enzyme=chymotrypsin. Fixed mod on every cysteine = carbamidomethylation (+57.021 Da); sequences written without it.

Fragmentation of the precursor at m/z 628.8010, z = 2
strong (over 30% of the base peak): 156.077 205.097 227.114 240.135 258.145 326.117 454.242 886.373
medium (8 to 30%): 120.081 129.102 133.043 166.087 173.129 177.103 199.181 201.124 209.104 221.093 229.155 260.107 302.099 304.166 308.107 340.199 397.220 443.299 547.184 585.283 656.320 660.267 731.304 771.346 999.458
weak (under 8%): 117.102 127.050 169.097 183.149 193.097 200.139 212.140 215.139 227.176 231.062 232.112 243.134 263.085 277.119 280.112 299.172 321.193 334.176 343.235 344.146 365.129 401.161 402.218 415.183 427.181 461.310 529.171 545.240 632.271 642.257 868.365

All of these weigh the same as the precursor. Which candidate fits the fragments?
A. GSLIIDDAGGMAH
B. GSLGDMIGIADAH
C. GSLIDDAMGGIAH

GSLIDDAMGGIAH, candidate C.

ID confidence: firm
Ions assigned: 156.077 = y1; 227.114 = y2; 340.199 = y3; 397.220 = y4; 454.242 = y5; 585.283 = y6; 656.320 = y7; 771.346 = y8; 886.373 = y9; 999.458 = y10; 258.145 = b3; 209.104 = y2-H2O; 868.365 = y9-H2O; 127.050 = b2-H2O; 240.135 = b3-H2O; 173.129 = int(SL-CO); 199.181 = int(LI-CO); 201.124 = int(SL); 227.176 = int(LI); 231.062 = int(DD); 260.107 = int(AMG); 299.172 = int(GGIA); 302.099 = int(DDA); 344.146 = int(IDD); 415.183 = int(IDDA)